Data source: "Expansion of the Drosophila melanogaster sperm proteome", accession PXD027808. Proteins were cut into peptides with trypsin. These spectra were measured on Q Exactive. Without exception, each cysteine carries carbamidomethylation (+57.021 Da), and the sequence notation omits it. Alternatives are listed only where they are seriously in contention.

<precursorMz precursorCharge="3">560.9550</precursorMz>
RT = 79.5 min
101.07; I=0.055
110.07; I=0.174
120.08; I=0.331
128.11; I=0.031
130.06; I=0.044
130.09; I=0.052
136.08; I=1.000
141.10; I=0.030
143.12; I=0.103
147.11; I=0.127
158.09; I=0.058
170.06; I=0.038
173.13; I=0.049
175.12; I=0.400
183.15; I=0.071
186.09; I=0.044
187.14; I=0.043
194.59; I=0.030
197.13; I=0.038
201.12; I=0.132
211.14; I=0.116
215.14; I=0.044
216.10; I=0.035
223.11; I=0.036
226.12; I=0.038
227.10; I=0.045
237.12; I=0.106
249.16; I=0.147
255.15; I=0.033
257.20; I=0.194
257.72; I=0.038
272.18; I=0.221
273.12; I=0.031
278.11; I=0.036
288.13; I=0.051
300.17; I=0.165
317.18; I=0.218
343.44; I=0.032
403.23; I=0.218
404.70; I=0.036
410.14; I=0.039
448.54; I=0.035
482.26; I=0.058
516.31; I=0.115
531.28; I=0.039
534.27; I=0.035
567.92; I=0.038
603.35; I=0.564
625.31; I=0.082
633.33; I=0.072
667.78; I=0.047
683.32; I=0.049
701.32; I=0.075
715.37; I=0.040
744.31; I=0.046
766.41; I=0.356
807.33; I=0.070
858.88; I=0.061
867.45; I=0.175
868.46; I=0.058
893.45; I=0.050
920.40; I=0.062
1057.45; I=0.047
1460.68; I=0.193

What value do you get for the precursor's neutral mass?
1679.843 Da, the result of (m/z minus 1.00728) times 3.

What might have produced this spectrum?
WIANTDITYSILDR, probability 99%

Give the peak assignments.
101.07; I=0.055 [?]
110.07; I=0.174 [?]
120.08; I=0.331 [?]
128.11; I=0.031 [?]
130.06; I=0.044 [?]
130.09; I=0.052 [?]
136.08; I=1.000 [imm Y]
141.10; I=0.030 [?]
143.12; I=0.103 [?]
147.11; I=0.127 [?]
158.09; I=0.058 [y1-NH3]
170.06; I=0.038 [?]
173.13; I=0.049 [int(SI-CO)]
175.12; I=0.400 [y1]
183.15; I=0.071 [?]
186.09; I=0.044 [int(AN)]
187.14; I=0.043 [int(IT-CO)]
194.59; I=0.030 [?]
197.13; I=0.038 [int(IT-H2O)]
201.12; I=0.132 [int(SI)]
211.14; I=0.116 [?]
215.14; I=0.044 [int(IT)]
216.10; I=0.035 [int(NT)]
223.11; I=0.036 [?]
226.12; I=0.038 [?]
227.10; I=0.045 [?]
237.12; I=0.106 [?]
249.16; I=0.147 [?]
255.15; I=0.033 [?]
257.20; I=0.194 [?]
257.72; I=0.038 [?]
272.18; I=0.221 [a2]
273.12; I=0.031 [y2-NH3]
278.11; I=0.036 [?]
288.13; I=0.051 [?]
300.17; I=0.165 [b2]
317.18; I=0.218 [?]
343.44; I=0.032 [?]
403.23; I=0.218 [y3]
404.70; I=0.036 [?]
410.14; I=0.039 [?]
448.54; I=0.035 [?]
482.26; I=0.058 [y8-NH3++]
516.31; I=0.115 [y4]
531.28; I=0.039 [?]
534.27; I=0.035 [?]
567.92; I=0.038 [?]
603.35; I=0.564 [y5]
625.31; I=0.082 [?]
633.33; I=0.072 [?]
667.78; I=0.047 [?]
683.32; I=0.049 [?]
701.32; I=0.075 [b6]
715.37; I=0.040 [?]
744.31; I=0.046 [?]
766.41; I=0.356 [y6]
807.33; I=0.070 [?]
858.88; I=0.061 [?]
867.45; I=0.175 [y7]
868.46; I=0.058 [?]
893.45; I=0.050 [?]
920.40; I=0.062 [?]
1057.45; I=0.047 [?]
1460.68; I=0.193 [?]

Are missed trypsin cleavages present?
Zero missed sites.

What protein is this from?
Male fertility factor kl3 (kl-3, A8Y5B7), residues 483 to 496.

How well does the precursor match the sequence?
Calc. m/z 560.9579, error -5.2 ppm.

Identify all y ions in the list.
y1, y3, y4, y5, y6 and y7.